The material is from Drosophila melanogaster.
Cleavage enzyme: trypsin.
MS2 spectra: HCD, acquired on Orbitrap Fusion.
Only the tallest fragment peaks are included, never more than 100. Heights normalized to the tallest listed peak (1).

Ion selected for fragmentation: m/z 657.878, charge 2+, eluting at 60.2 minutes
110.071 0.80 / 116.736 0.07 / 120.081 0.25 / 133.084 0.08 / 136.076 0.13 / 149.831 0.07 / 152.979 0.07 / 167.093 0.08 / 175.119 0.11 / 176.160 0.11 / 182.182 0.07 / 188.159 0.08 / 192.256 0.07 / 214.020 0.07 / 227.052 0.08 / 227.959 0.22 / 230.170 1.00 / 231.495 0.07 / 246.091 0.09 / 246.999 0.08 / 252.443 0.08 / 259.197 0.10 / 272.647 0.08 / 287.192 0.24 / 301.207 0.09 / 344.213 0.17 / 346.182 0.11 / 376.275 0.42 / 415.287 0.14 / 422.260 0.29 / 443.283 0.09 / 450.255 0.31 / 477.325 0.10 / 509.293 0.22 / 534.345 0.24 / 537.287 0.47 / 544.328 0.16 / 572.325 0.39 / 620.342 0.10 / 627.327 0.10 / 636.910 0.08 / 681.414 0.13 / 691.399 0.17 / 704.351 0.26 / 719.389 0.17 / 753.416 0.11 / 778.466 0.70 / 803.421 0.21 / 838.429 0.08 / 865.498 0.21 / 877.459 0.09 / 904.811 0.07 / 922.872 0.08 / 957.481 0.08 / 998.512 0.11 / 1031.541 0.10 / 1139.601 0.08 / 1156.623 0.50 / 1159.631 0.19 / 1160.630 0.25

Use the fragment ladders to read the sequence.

Precursor m/z = 657.878, charge = 2+, neutral mass = 1313.741 Da.

y series from the C-terminal end, starting value H2O + H+ (19.018):
y1 376.275: +357.257 = K(+229.16)
y2 477.325: +101.050 = T
y3 534.345: +57.020 = G
y4 681.414: +147.069 = F
y5 778.466: +97.052 = P
y6 865.498: +87.032 = S
Spacing between the final y ion and MH+: 449.25 = a gap that may be G + Y, after taking off the terminal +229.16 (this step gives no order)

b ions in order from the N-terminus, measured from a proton (1.007):
b1 287.192: +286.185 = G with the terminal +229.16
b2 450.255: +163.063 = Y
b3 537.287: +87.032 = S
b? 838.429: +301.142 = a gap of unknown composition
Delta (MH+ - H2O - last b): 458.31 = a gap that may be K(+229.16) + T (this step gives no order)

The peptide assignment is [TMT6plex]-GYSPFGTK[TMT6plex], for which the calculated mass is 1313.739 Da.

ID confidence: 0.99
Peak labels: 120.08: F immonium; 136.08: Y immonium; 230.17: cleaved tag; 259.20: a(1); 287.19: b(1); 376.28: y(1); 422.26: a(2); 450.26: b(2); 477.33: y(2); 509.29: a(3); 534.35: y(3); 537.29: b(3); 681.41: y(4); 778.47: y(5); 838.43: b(6); 865.50: y(6)